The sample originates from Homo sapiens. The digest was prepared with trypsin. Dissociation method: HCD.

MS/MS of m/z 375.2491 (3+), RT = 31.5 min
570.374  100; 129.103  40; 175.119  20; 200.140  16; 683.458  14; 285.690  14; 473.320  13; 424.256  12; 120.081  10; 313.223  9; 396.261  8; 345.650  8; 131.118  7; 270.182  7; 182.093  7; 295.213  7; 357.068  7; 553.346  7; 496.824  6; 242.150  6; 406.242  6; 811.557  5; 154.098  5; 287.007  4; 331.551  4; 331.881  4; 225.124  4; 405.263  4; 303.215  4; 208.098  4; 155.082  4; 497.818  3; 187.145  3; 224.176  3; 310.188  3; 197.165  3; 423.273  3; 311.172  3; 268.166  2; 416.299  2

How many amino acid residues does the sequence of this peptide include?
10 amino acid residues.

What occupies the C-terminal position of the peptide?
R, that is, arginine.

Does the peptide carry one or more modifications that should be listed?
No modifications to list.

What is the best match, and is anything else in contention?
  IQAKIPGLKR 99%

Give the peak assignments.
155.082 int(PG), 175.119 y1, 200.140 y3-NH3++, 225.124 b2-NH3, 242.150 b2, 268.166 int(IPG), 285.690 y5++, 303.215 y2, 313.223 int(AKI), 396.261 int(KIPG), 416.299 y3, 423.273 b4-H2O, 424.256 b4-NH3, 473.320 y4, 553.346 y5-NH3, 570.374 y5, 683.458 y6, 811.557 y7

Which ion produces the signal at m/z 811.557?
Assignment for m/z 811.557: y7, i.e. the last 7 residues (KIPGLKR), charge 1+.

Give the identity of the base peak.
You are looking at y5 at m/z 570.374, which corresponds to the last 5 residues (PGLKR), charge 1+.

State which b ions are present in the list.
b2.

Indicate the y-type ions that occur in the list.
y1, y2, y3, y4, y5, y6 and y7.